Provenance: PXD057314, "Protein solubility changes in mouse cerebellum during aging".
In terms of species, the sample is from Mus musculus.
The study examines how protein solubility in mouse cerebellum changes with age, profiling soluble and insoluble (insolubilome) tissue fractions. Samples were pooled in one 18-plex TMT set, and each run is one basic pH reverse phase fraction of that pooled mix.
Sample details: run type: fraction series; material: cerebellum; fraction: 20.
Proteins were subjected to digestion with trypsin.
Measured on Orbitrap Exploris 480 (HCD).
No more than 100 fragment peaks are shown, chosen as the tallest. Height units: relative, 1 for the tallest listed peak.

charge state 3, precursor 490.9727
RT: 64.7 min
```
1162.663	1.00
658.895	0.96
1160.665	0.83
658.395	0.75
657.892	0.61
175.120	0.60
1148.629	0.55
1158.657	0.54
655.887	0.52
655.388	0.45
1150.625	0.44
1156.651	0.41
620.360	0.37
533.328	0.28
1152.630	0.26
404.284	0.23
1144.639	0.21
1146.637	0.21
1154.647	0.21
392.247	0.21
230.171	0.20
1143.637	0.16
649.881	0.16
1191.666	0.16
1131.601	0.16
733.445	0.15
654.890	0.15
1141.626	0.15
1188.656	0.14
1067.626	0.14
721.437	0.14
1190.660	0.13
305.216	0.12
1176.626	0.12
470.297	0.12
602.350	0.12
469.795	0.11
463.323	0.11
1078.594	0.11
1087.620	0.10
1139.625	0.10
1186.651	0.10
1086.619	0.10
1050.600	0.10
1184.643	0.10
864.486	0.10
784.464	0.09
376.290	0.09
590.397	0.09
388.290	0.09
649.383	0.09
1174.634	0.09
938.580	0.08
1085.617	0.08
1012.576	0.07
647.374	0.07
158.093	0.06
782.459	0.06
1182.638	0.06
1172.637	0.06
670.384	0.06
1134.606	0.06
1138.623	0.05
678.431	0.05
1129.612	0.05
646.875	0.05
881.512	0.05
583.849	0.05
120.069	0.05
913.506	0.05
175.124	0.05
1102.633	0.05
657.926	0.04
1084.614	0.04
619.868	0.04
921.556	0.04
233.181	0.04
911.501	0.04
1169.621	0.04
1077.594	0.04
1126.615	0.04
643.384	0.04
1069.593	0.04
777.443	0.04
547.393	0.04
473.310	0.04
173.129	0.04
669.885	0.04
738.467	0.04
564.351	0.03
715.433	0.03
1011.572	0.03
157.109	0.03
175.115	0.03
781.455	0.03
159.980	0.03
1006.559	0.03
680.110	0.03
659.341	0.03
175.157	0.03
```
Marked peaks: 175.120 (y1 +R), 738.467 (y3 +MK(tmtpro)), 938.580 (y5 +SI), 469.795 (y5(2+)), 1067.626 (y6 +E), 404.284 (b1 +(tmtpro)-V), 533.328 (b2 +E), 620.360 (b3 +S), 733.445 (b4 +I), 864.486 (b5 +M), 157.109 (y1-H2O), 158.093 (y1-NH3), 590.397 (y2-NH3), 721.437 (y3-NH3), 921.556 (y5-NH3), 1050.600 (y6-NH3), 602.350 (b3-H2O), 715.433 (b4-H2O), 376.290 (a1), 305.216 (cleaved tag), 470.297 (y5(2+)+i)
Possible sequences:
1. (tmtpro)-VESIMK(tmtpro)R, 99%
Elemental formula: C52[13C]14H117N13[15N]4O17S; Theoretical neutral mass: 1469.8885 Da; Precursor mass error: +5.3 ppm; Bonds covered: 6 of 6; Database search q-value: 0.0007; From protein: V-type proton ATPase catalytic subunit A (Atp6v1a, P50516); Position in protein: 302-308; Neutral mass: 1469.896 Da